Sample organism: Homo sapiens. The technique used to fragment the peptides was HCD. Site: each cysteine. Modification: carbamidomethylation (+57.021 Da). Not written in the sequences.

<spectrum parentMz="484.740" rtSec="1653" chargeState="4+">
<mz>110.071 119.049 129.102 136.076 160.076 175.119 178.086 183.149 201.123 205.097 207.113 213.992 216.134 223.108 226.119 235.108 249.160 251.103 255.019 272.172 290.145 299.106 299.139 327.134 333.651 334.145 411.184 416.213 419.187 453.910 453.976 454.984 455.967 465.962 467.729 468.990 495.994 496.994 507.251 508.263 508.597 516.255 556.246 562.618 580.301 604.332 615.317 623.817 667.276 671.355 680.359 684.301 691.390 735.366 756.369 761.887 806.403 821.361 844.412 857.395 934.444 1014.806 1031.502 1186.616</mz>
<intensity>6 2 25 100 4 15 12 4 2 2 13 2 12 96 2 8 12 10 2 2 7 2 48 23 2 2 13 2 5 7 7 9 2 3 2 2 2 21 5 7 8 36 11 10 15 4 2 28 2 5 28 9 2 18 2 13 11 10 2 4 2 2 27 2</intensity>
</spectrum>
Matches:
1) SYYYISKPIHQHEDR - almost certain, 99%
Molecular formula: C88H126N24O26
Theoretical neutral mass: 1934.9275 Da
Explained intensity: 75%
Bonds covered: 13 of 14
Observed mass: 1934.931 Da
Peak labels: 175.119 (y1); 290.145 (y2); 419.187 (y3); 556.246 (y4); 684.301 (y5); 821.361 (y6); 411.184 (y6^2); 934.444 (y7); 467.729 (y7^2); 1031.502 (y8); 516.255 (y8^2); 580.301 (y9^2); 623.817 (y10^2); 416.213 (y10^3); 680.359 (y11^2); 453.910 (y11^3); 761.887 (y12^2); 508.263 (y12^3); 562.618 (y13^3); 251.103 (b2); 667.276 (y5-17); 333.651 (y5-18^2); 334.145 (y5-17^2); 507.251 (y8-18^2); 671.355 (y11-18^2); 223.108 (a2); 201.123 (int. IS); 216.134 (int. SK); 299.139 (int. YY-28); 327.134 (int. YY); 110.071 (imm. H); 136.076 (imm. Y); 508.597 (y12^3 iso1)